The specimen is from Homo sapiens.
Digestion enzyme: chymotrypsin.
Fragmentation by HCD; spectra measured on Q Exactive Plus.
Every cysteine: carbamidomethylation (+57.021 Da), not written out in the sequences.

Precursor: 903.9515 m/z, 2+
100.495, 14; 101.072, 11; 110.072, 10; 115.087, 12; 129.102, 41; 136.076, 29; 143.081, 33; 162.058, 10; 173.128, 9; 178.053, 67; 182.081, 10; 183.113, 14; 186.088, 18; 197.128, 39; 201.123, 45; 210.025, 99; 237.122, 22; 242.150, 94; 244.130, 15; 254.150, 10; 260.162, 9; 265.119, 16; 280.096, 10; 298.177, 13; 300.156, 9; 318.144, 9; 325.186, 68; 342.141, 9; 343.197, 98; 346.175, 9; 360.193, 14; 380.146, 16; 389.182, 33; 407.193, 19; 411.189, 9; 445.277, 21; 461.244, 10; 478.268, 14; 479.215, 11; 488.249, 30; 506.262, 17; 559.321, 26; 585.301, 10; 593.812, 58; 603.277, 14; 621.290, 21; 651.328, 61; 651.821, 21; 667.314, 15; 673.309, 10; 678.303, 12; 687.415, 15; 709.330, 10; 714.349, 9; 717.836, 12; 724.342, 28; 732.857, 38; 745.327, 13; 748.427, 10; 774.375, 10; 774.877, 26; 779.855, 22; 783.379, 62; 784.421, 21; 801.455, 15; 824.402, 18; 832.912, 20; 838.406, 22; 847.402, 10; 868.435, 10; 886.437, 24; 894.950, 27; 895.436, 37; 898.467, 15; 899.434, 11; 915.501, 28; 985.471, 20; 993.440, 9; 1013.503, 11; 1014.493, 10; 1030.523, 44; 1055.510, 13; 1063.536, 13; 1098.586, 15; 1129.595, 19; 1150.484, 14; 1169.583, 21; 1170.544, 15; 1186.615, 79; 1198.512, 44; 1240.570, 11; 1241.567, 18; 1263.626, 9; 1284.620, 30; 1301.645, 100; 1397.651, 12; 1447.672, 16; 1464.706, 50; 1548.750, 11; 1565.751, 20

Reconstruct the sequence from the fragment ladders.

The neutral mass calculated from the precursor m/z 903.9515 and charge 2+ is 1805.888 Da.

y series | from C-terminus | start H2O + H+ (19.018):
y2 260.162: +241.144 = a gap (could be L/I + Q, in either order)
y4 445.277: +185.115 = a gap (could be G + K, in either order)
y5 559.321: +114.044 = N
y6 687.415: +128.094 = K
y7 801.455: +114.040 = N
y8 915.501: +114.046 = N
y9 1030.523: +115.022 = D
y10 1129.595: +99.072 = V
y11 1186.615: +57.020 = G
y12 1301.645: +115.030 = maybe D
y13 1464.706: +163.061 = Y
y14 1565.751: +101.045 = T
Difference between MH+ and the last y ion: 241.14 = a gap (could be L/I + Q, in either order)

Beginning at a proton (1.007), read the b ions from the N-terminus:
b2 143.081: +142.074 = maybe A + A
b3 242.150: +99.069 = V
b4 343.197: +101.047 = T
b5 506.262: +163.065 = Y
b6 621.290: +115.028 = maybe D
b7 678.303: +57.013 = G

That gives [gap 142.074]VTY[gap 115.028]GVDNNKN[gap 185.115][gap 241.144]; these steps do not settle the rest.

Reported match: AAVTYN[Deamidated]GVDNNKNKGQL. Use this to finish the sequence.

142.074 Da is AA, whose residues add up to 142.074.
115.028 Da is N[Deamidated], whose residues add up to 115.027.
185.115 Da is KG, whose residues add up to 185.116.
241.144 Da is QL, whose residues add up to 241.143.
Total: 1805.891 Da calculated, 1805.888 Da from the precursor.

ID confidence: 99%
Fragment annotation: y2 at 260.162, y4 at 445.277, y5 at 559.321, y6 at 687.415, y7 at 801.455, y8 at 915.501, y9 at 1030.523, y10 at 1129.595, y11 at 1186.615, y11^2 at 593.812, y12 at 1301.645, y12^2 at 651.328, y13 at 1464.706, y13^2 at 732.857, y14 at 1565.751, y14^2 at 783.379, y15^2 at 832.912, y16^2 at 868.435, b2 at 143.081, b3 at 242.150, b4 at 343.197, b5 at 506.262, b6 at 621.290, b7 at 678.303, b15^2 at 774.375, b16^2 at 838.406, y3-NH3 at 300.156, y8-NH3 at 898.467, y9-NH3 at 1013.503, y11-NH3 at 1169.583, y11-NH3^2 at 585.301, y12-NH3 at 1284.620, y13-NH3 at 1447.672, y13-NH3^2 at 724.342, y15-NH3^2 at 824.402, b4-H2O at 325.186, b5-H2O at 488.249, b6-H2O at 603.277, b13-NH3^2 at 673.309, a2 at 115.087, a5 at 478.268, parent-H2O^2 at 894.950, parent-NH3^2 at 895.436, VT-CO internal at 173.128, VT-H2O internal at 183.113, GQ internal at 186.088, VT internal at 201.123, TY-CO internal at 237.122, TY internal at 265.119, TYN[Deamidated] internal at 380.146, VTYN[Deamidated] internal at 479.215, immonium Q at 101.072, immonium Y at 136.076